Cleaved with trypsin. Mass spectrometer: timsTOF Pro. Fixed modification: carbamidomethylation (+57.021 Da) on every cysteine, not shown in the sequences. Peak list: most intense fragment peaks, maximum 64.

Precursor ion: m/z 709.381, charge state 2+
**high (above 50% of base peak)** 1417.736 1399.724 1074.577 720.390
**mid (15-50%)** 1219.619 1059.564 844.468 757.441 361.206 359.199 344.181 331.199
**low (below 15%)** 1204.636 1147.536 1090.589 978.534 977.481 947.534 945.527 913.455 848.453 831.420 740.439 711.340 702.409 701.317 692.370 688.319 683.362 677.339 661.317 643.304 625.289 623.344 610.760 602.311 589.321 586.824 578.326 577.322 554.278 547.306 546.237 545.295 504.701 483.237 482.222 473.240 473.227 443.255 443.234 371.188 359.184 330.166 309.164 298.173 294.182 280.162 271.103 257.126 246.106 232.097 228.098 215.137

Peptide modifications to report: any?
Negative.

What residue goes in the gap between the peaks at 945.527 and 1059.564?
A difference of 114.037 is observed; it matches asparagine (N), residue mass 114.043.

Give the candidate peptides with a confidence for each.
SSAINTSPISVVDK
Match confidence: almost certain, 99%
Other possibilities: -

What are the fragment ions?
b3-H2O 228.098, b3 246.106, int SPI-H2O 280.162, int SPI 298.173, a4 331.199, y3-NH3 344.181, b4 359.199, y3 361.206, y4-NH3 443.255, b5 473.240, y5 547.306, y11-NH3++ 578.326, y11++ 586.824, b7-H2O 643.304, b7 661.317, y7 757.441, y8 844.468, y9 945.527, y10 1059.564

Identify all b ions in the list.
b3, b4, b5 and b7.

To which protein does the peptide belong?
Flavin adenine dinucleotide synthase (FAD1, P38913), residues 264 to 277.